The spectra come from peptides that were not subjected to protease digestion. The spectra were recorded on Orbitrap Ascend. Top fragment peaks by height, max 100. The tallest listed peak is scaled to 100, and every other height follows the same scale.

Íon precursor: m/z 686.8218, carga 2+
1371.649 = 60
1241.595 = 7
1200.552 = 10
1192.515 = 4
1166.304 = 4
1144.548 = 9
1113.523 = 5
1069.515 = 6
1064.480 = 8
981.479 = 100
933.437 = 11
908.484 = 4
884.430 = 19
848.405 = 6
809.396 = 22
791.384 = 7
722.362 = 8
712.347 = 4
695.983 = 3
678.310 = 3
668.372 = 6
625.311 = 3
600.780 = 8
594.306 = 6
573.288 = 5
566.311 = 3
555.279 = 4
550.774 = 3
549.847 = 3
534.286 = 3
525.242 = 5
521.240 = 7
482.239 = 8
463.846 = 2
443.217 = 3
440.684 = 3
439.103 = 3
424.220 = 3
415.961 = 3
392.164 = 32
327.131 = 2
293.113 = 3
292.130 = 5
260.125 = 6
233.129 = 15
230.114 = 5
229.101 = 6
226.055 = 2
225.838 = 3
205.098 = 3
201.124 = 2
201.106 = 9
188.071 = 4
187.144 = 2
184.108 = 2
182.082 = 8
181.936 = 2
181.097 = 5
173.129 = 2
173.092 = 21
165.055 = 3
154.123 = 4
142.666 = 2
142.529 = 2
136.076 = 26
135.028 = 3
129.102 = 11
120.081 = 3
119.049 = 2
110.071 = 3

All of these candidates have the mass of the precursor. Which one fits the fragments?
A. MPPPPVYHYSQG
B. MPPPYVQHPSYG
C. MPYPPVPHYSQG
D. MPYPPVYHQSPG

Choice D, MPYPPVYHQSPG. b and y ions that find a matching peak: 3 for A, 3 for B, 6 for C and 13 for D.

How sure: 0.99
Interpreted peaks:
| m/z | ion |
|---|---|
| 110.071 | H immonium |
| 136.076 | Y immonium |
| 173.092 | y2 |
| 201.106 | a2 |
| 229.101 | b2 |
| 260.125 | y3 |
| 392.164 | b3 |
| 482.239 | y9-H2O²⁺ |
| 525.242 | y5 |
| 594.306 | int(PPVYH) |
| 600.780 | b10²⁺ |
| 625.311 | int(PVYHQ) |
| 678.310 | precursor-NH3²⁺ |
| 712.347 | int(PVYHQS) |
| 722.362 | int(PPVYHQ) |
| 848.405 | b7 |
| 884.430 | y8 |
| 981.479 | y9 |
| 1113.523 | b9 |
| 1144.548 | y10 |
| 1200.552 | b10 |
| 1241.595 | y11 |